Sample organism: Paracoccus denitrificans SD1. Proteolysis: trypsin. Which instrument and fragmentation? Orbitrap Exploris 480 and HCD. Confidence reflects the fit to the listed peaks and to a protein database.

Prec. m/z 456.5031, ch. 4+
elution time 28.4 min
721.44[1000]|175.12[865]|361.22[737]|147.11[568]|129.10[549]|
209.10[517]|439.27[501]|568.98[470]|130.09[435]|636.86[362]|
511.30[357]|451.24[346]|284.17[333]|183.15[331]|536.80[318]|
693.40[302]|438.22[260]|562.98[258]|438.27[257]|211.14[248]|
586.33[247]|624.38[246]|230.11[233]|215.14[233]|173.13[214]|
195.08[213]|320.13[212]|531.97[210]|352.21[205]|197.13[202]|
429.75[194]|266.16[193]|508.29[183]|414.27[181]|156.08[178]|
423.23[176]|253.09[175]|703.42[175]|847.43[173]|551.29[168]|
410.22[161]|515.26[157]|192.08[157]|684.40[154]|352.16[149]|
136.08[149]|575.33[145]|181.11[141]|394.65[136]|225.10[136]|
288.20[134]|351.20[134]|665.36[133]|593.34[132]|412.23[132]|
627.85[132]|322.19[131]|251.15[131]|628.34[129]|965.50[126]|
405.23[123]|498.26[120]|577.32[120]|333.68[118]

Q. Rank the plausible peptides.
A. TQAHLTVVDHPLVQHK (confident, 99%)

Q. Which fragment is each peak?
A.
y1-H2O+	129.10
y1-NH3+	130.09
y1+	147.11
internal-AH-CO	181.11
internal-PL-CO	183.15
internal-LT-H2O	197.13
internal-AH	209.10
internal-PL	211.14
internal-LT	215.14
internal-DH-CO	225.10
b2+	230.11
internal-HL	251.15
internal-DH	253.09
y2-H2O+	266.16
y2+	284.17
internal-AHL	322.19
internal-VDH	352.16
y6++	361.22
y3+	412.23
internal-AHLT	423.23
y7++	429.75
internal-PLVQ	438.27
y13+++	508.29
y4+	511.30
y14+++	531.97
y9++	536.80
internal-PLVQH	575.33
y10-H2O++	577.32
y10++	586.33
y5+	624.38
y11-H2O++	627.85
y11-NH3++	628.34
y11++	636.86
y12-H2O++	684.40
y12++	693.40
y6+	721.44
b9+	965.50

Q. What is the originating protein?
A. Uracil phosphoribosyltransferase (upp, A1B467), residues 2 to 17.

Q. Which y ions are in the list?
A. y1, y2, y3, y4, y5, y6, y7, y9, y10, y11, y12, y13 and y14.

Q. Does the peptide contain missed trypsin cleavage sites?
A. No, none.